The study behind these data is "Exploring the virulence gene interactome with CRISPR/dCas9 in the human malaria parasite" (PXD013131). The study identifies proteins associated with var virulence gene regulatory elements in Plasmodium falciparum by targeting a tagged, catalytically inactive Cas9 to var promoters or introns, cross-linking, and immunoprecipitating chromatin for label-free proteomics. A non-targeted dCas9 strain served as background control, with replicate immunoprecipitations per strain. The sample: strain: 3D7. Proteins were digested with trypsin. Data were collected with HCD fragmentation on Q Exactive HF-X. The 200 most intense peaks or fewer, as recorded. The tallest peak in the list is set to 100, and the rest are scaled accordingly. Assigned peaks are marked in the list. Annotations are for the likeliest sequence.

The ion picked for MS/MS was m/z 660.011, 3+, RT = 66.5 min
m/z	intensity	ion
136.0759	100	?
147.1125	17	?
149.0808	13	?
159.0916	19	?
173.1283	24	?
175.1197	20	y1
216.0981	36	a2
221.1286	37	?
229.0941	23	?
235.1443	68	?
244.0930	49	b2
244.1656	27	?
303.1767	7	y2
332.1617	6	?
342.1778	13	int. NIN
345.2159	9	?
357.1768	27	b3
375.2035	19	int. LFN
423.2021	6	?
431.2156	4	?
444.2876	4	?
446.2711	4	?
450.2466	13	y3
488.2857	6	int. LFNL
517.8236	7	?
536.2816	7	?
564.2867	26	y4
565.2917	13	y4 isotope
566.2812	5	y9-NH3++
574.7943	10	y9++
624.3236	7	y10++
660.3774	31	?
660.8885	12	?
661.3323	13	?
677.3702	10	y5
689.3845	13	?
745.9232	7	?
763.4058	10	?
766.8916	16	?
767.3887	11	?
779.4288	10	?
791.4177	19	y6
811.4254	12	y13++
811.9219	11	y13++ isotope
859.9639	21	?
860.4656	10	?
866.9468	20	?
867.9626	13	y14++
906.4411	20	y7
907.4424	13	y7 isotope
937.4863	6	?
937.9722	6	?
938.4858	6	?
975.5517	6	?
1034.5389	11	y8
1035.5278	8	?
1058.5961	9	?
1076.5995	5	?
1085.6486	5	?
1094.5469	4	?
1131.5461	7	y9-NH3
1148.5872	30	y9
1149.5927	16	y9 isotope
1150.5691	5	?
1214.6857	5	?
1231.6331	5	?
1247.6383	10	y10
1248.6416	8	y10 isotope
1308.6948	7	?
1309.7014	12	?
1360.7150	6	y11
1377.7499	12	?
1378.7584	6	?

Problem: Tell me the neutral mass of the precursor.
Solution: The expression (m/z − 1.00728) × 3 evaluates to 1977.011 Da.

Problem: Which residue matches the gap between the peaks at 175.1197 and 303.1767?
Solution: Observed difference: 128.0570. Matching residue: glutamine (Q). Residue mass: 128.0586.

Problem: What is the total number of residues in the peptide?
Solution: Number of residues: 16.

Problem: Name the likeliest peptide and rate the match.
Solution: NELFNLVNKDNINFQR, probability 0.99